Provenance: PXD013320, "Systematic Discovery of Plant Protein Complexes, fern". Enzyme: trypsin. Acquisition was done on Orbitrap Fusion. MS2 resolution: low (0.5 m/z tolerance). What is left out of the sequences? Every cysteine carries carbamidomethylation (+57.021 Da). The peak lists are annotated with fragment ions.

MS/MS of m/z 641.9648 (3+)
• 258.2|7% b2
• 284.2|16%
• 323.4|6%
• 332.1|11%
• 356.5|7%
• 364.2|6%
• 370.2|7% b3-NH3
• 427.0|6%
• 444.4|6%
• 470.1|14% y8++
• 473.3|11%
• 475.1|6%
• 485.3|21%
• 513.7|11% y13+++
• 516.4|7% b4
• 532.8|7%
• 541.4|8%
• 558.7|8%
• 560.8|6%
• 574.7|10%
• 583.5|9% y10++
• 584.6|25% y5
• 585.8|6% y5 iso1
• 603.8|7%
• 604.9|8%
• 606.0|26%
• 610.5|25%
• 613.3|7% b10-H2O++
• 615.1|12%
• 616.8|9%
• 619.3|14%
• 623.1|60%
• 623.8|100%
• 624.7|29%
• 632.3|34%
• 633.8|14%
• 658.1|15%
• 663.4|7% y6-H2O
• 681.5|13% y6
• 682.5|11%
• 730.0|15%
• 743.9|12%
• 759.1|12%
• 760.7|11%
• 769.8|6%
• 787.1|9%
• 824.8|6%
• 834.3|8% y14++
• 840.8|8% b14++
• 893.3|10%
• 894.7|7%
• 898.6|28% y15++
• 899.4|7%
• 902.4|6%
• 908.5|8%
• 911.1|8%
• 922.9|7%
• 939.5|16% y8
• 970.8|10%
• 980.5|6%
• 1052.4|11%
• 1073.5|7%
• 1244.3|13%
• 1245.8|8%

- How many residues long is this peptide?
  The peptide has 16 residues.

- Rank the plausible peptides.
  KEEEENPEEEPDKPPK
Assignment confidence: very high
Other possibilities: none in contention

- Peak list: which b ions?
  b2, b4 and b14.

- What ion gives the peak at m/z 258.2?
  m/z 258.2: b2, the first 2 residues (KE), charge 1+.

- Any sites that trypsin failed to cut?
  1 in total, after K1.